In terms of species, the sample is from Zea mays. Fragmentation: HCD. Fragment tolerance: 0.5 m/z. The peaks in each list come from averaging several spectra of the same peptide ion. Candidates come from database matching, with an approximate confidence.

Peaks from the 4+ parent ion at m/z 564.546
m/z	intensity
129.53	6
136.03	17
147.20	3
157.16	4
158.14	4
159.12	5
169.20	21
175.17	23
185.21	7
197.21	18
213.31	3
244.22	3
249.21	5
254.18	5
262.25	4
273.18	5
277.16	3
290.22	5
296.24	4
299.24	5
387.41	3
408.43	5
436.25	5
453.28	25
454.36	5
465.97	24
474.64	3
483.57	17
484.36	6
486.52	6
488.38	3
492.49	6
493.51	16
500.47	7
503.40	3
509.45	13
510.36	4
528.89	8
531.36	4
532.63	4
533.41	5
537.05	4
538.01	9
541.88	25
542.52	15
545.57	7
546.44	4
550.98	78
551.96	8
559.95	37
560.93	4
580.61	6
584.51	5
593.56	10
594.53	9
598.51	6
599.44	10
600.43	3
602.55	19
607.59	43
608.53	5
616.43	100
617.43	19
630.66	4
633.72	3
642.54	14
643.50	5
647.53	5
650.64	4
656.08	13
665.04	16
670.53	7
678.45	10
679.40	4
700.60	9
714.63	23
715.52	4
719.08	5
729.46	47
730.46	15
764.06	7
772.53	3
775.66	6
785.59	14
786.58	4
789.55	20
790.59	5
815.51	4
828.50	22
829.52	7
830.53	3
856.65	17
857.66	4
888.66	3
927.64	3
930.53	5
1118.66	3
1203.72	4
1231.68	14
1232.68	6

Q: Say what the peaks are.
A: y1 = 175.17 | y2 = 290.22 | y3 = 453.28 | y5 = 729.46 | y6 = 828.50 | y7 = 927.64 | y13 2+ = 789.55 | y17 3+ = 700.60 | b4 = 531.36 | b5 = 678.45 | b6 = 815.51 | b7 = 930.53 | b7 2+ = 465.97 | b8 2+ = 509.45 | b9 = 1118.66 | b9 2+ = 559.95 | b10 = 1231.68 | b11 2+ = 665.04 | b12 2+ = 714.63 | b13 2+ = 764.06 | y1-H2O = 157.16 | y2-NH3 = 273.18 | y3-NH3 = 436.25 | b9-H2O 2+ = 550.98 | b10-H2O 2+ = 607.59 | y4 or b10 2+ = 616.43 | b11-H2O 2+ or b16 3+ = 656.08 | imm(Y) = 136.03 | y3 iso1 = 454.36 | b5 iso1 = 679.40 | y5 iso1 = 730.46 | y6 iso1 = 829.52 | b10 iso1 = 1232.68

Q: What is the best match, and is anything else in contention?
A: RFQVFHDSTLPVVLYYDR [high]

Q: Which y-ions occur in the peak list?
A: y1, y2, y3, y5, y6, y7, y13 and y17.

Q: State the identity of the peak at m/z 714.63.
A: m/z 714.63, ion b12 2+, the first 12 residues (RFQVFHDSTLPV), charge 2+.